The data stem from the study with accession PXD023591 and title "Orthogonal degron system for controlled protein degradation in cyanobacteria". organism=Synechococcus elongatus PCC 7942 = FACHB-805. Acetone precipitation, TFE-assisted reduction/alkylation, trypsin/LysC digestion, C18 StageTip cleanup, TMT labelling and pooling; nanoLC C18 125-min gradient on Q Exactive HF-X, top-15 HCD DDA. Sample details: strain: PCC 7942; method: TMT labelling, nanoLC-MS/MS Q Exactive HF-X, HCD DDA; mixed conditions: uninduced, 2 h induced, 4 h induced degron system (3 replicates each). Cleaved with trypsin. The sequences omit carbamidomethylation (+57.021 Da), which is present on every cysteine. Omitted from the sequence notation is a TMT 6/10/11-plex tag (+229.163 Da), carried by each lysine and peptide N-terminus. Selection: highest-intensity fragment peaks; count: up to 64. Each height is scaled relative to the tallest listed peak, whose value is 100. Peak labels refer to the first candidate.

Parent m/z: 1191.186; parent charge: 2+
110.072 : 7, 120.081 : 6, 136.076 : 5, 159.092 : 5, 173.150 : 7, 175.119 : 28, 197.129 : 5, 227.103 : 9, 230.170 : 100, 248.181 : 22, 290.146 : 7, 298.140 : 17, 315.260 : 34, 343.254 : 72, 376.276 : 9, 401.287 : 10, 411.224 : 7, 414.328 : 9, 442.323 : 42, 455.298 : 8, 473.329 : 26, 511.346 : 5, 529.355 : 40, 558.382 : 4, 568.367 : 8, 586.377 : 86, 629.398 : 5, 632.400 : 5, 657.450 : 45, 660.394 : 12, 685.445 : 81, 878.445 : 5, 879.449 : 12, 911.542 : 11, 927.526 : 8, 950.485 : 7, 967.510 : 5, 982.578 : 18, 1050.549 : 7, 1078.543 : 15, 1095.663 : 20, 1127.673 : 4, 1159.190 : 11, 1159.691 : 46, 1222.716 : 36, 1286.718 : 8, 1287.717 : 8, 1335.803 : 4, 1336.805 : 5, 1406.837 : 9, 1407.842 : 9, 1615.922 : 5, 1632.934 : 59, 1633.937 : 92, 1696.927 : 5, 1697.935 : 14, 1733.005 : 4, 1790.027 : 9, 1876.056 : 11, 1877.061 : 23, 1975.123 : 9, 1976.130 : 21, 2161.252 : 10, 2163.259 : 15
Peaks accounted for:
175.119,y1 +R
401.287,y3 +LL
629.398,y5 +VE
1286.718,y12
1696.927,y16
343.254,b1 +I
442.323,b2 +V
529.355,b3 +S
586.377,b4 +G
685.445,b5 +V
911.542,b7 +PE
982.578,b8 +A
1095.663,b9 +I
927.526,y9-64
1222.716,y12-64
1335.803,y13-64
1406.837,y14-64
1632.934,y16-64
1876.056,y19-64
1975.123,y20-64
511.346,b3-18
568.367,b4-18
315.260,a1
414.328,a2
558.382,a4
657.450,a5
1159.190,parent-64(2+)
298.140,internal-PEA
411.224,internal-PEAI
230.170,cleaved tag
1287.717,y12 13C
1336.805,y13-64 13C
1407.842,y14-64 13C
1633.937,y16-64 13C
1877.061,y19-64 13C
Likeliest peptide: IVSGVPEAIPVVGSAM[Oxidation]VELLR (confident)
Modifications: oxidation on M16 | Theoretical neutral mass: 2380.3603 Da | Backbone bonds with an ion: 11 of 20 | From protein: Cytochrome b6 (petB, Q54711) | Residues: 150-170 | Organism: Synechococcus elongatus | Neutral mass: 2380.357 Da | Order taken from the database: P6-E7, P10-M16, V17-E18